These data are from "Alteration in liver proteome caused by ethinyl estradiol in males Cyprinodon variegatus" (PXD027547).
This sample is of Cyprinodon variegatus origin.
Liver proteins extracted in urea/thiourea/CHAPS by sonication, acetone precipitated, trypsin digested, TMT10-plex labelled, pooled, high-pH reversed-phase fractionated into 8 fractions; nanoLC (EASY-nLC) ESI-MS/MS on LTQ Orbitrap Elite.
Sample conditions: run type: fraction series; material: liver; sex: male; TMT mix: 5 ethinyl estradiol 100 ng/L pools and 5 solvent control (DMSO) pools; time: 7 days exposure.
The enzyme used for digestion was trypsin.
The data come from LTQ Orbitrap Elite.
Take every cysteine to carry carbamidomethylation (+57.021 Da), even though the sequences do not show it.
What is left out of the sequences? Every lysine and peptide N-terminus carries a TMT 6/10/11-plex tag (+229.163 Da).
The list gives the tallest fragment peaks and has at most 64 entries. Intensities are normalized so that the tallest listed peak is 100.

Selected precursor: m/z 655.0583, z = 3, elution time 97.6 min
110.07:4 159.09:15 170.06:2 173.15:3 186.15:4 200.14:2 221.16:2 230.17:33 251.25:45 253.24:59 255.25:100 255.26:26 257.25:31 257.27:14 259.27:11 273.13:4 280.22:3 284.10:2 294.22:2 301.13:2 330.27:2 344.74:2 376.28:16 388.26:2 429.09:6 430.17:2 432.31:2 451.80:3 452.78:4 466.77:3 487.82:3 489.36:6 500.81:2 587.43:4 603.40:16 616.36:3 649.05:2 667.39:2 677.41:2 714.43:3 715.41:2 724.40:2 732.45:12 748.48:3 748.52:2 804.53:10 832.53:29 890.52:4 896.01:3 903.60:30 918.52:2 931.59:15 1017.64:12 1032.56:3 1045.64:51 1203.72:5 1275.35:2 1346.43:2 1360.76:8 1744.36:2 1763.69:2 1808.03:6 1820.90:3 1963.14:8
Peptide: KTSGVNWENLK (confident, 99%)
Mods: only the fixed ones | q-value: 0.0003
Fragment annotation: 159.09 (immonium W), 230.17 (intact tag), 294.22 (b1^2+), 344.74 (b2^2+), 376.28 (y1), 388.26 (b3^2+), 430.17 (NWE internal), 489.36 (y2), 587.43 (b1), 603.40 (y3), 616.36 (b7^2+), 649.05 (p-H2O^3+), 714.43 (y4-H2O), 732.45 (y4), 804.53 (a4), 832.53 (b4), 903.60 (a5), 918.52 (y5), 931.59 (b5), 1017.64 (a6), 1032.56 (y6), 1045.64 (b6), 1360.76 (b8)